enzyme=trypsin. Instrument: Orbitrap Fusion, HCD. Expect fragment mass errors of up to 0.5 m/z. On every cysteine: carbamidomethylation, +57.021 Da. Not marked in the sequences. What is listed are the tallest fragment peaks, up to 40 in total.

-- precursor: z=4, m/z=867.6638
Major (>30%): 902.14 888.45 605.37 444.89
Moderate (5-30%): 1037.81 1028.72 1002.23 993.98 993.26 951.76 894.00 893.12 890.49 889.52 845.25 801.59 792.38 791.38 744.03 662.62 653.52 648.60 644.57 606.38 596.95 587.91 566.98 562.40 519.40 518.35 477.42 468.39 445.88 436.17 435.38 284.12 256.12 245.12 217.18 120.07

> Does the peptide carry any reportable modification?
No reportable modification.

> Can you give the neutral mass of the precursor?
A neutral mass of 3466.626 Da follows from (m/z − 1.00728) × 4.

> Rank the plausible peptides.
EIHRNDSTIGSIYDSNVTAFDPFPWSSQQR
P(correct): 99%

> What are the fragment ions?
| m/z | ion |
|---|---|
| 444.89 | y_7^2 |
| 888.45 | y_7 |
| 605.37 | y_5 |
| 902.14 | b_16^2 |
| 889.52 | y_7 M+1 |
| 120.07 | Imm-F |
| 606.38 | y_5 M+1 |
| 566.98 | y_9^2 |
| 951.76 | b_17^2 |
| 801.59 | b_14^2 |
| 791.38 | y_6 |
| 893.12 | b_16-18^2 or b_24^3 |
| 993.26 | b_18-18^2 |
| 845.25 | b_15^2 |
| 562.40 | b_10^2 |
| 1037.81 | b_19^2 |
| 744.03 | b_13^2 |
| 477.42 | b_8^2 |
| 1028.72 | b_19-18^2 |
| 1002.23 | b_18^2 |

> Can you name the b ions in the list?
b8, b10, b13, b14, b15, b16, b17, b18 and b19.

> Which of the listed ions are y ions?
y5, y6, y7 and y9.